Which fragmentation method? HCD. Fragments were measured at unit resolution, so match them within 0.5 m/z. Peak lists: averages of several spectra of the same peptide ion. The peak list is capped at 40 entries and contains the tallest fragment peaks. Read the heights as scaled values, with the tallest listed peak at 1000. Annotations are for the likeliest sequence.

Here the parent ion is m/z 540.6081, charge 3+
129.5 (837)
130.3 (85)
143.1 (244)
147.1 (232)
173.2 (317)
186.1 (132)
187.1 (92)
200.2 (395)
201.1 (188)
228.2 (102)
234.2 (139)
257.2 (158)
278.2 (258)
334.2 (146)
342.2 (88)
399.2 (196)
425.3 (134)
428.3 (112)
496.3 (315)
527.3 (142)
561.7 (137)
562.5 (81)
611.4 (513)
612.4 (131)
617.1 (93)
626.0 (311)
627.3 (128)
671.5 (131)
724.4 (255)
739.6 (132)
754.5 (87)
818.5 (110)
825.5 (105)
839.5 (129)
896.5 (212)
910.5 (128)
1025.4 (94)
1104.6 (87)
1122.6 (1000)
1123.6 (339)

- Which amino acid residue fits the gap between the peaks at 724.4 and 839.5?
  Observed difference: 115.1. Matching residue: aspartate (D). Residue mass: 115.0.

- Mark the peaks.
  147.1 (y1), 278.2 (y2), 425.3 (y3), 496.3 (y4), 611.4 (y5), 724.4 (y6), 839.5 (y7), 910.5 (y8), 1025.4 (y9), 1122.6 (y10), 561.7 (y10(2+)), 626.0 (y11(2+)), 739.6 (y13(2+)), 143.1 (b2), 257.2 (b3), 896.5 (b9), 1104.6 (y10-H2O), 342.2 (a4), 612.4 (y5 13C), 1123.6 (y10 13C)

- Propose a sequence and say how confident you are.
  AANIKPDADIDAFMK
Estimated probability: 99%